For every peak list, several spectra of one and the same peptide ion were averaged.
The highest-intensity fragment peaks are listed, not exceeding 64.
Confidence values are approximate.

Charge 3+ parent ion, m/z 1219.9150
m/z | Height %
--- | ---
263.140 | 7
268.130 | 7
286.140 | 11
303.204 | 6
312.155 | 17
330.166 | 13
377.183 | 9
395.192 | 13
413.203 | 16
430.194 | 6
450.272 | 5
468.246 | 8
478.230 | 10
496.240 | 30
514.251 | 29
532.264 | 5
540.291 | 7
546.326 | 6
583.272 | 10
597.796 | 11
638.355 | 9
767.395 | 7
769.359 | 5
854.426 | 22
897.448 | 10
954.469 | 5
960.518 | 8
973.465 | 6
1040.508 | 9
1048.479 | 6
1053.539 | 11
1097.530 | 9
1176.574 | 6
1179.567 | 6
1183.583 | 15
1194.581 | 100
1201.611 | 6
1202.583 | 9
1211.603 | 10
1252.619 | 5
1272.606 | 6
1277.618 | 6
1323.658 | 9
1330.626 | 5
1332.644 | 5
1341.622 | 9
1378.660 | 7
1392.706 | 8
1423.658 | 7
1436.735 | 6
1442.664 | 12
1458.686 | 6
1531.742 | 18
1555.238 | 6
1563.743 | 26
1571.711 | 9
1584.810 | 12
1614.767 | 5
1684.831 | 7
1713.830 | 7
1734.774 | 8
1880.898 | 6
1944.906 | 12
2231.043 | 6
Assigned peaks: 303.204 = y3+ | 450.272 = y4+ | 638.355 = y6+ | 767.395 = y7+ | 854.426 = y8+ | 1040.508 = y9+ | 1097.530 = y10+ | 1194.581 = y11+ | 597.796 = y11++ | 1341.622 = y12+ | 1442.664 = y13+ | 1571.711 = y14+ | 1734.774 = y15+ | 1944.906 = y17+ | 1179.567 = y21++ | 1272.606 = y22++ | 1458.686 = y26++ | 1563.743 = y28++ | 330.166 = b3+ | 532.264 = b5+ | 1584.810 = b15+ | 1713.830 = b16+ | 1176.574 = y11-H2O+ | 1277.618 = y12-CH4SO+ | 1378.660 = y13-CH4SO+ | 1880.898 = y17-CH4SO+ | 1531.742 = y28-CH4SO++ | 1555.238 = y28-NH3++ | 312.155 = b3-H2O+ | 413.203 = b4-H2O+ | 514.251 = b5-H2O+ | 897.448 = b17-NH3++ | 268.130 = GVE-H2O internal | 286.140 = GVE internal | 468.246 = PLAAD internal | 583.272 = PLAADD internal
Best hit: EVTTTPLAADDWKGVEPIYETM(ox)PGWSESTFGVK
Confidence: 0.99
Theoretical neutral mass: 3656.7232 Da; Matched intensity: 67%; Backbone bonds with an ion: 19 of 32; Protein's organism: Escherichia coli

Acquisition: The sample was taken from Escherichia coli. Fragmentation was carried out by HCD.